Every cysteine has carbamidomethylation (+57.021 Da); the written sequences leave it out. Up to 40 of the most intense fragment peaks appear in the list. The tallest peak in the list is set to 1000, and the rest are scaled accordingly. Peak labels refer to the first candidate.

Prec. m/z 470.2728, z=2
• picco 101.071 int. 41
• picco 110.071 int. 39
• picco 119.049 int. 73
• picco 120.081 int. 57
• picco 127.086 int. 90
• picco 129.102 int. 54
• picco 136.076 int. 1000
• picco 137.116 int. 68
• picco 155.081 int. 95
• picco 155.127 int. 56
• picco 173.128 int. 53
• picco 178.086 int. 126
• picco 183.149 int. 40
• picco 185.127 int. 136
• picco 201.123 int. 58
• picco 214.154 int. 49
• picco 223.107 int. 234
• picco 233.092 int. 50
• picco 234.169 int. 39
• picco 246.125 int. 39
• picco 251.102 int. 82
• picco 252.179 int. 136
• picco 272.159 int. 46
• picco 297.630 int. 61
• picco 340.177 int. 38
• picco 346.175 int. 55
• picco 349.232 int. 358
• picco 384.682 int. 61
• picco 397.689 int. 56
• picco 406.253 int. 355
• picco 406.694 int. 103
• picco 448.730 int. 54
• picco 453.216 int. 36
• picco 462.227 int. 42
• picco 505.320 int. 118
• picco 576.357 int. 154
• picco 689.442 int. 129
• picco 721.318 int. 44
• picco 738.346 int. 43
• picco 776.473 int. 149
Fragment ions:
| m/z | ion |
|---|---|
| 155.127 | y1 +K[+8.0142] |
| 252.179 | y2 +P |
| 349.232 | y3 +P |
| 406.253 | y4 +G |
| 505.320 | y5 +V |
| 576.357 | y6 +A |
| 689.442 | y7 +L |
| 776.473 | y8 +S |
| 251.102 | b2 +YS |
| 137.116 | y1-H2O |
| 234.169 | y2-H2O |
| 233.092 | b2-H2O |
| 346.175 | b3-H2O |
| 223.107 | a2 |
| 127.086 | int GP-CO |
| 155.081 | int GP |
| 173.128 | int SL-CO |
| 185.127 | int LA |
| 201.123 | int SL |
| 272.159 | int SLA |
| 136.076 | imm Y |
Best hit: YSLAVGPPK[+8.0142] [0.99]
Chemical formula: C38[13C]6H70N8[15N]2O12 | Theoretical neutral mass: 938.5317 Da | Precursor error: -0.7 ppm | Matched intensity: 77% | Backbone bonds with an ion: 8 of 8 | Source protein: Protein SPT2 homolog (SPTY2D1, Q68D10) | Residues: 23-31 | Protein's organism: Homo sapiens | Order not shown by the fragments: none

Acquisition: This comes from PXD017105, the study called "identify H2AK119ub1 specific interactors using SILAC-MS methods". The analysed material came from Homo sapiens. Proteins were cut into peptides with trypsin. The measurements used Q Exactive as the mass spectrometer and HCD for fragmentation.